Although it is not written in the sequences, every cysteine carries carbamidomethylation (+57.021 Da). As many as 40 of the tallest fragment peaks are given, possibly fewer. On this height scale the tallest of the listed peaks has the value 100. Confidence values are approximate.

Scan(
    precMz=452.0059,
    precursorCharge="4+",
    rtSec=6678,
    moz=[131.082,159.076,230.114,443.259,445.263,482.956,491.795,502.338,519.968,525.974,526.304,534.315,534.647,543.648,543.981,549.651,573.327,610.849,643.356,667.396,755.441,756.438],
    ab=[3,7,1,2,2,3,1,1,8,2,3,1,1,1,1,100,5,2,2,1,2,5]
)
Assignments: {"y4": 502.338, "y8^2": 491.795, "y10^2 +TH": 610.849, "y11^2 +I": 667.396, "y11^3": 445.263, "y12^3 +L": 482.956, "y13^3 +T(+27.99)": 525.974, "y14^3 +A": 549.651, "y15^3 +A": 573.327, "b2 +SA": 159.076, "b3 +A": 230.114, "a2": 131.082, "y13^3 iso1": 526.304}
Candidate: SAAT(+27.99)LITHPFHVITLR
Chance of being right: 85%
Competing matches: another sequence or form [15%]
Modifications: formylation on T4
Error: -2.8 ppm
Backbone bonds with an ion: 8 of 15
From protein: Mitochondrial carrier homolog 2 (Mtch2, Q791V5)
Protein's organism: Mus musculus
Neutral mass: 1803.994 Da

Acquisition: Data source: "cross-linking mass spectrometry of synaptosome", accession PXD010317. The analysed material came from Mus musculus. Conditions of this sample: run type: fraction series; strain: C57BL/6; material: hippocampus; extract: synaptosome fraction; treatment: DSSO cross-linking; fraction: SCX fraction 19. The proteins underwent trypsin digestion. For these measurements the instrument was LTQ Orbitrap Elite and fragmentation was done by CID.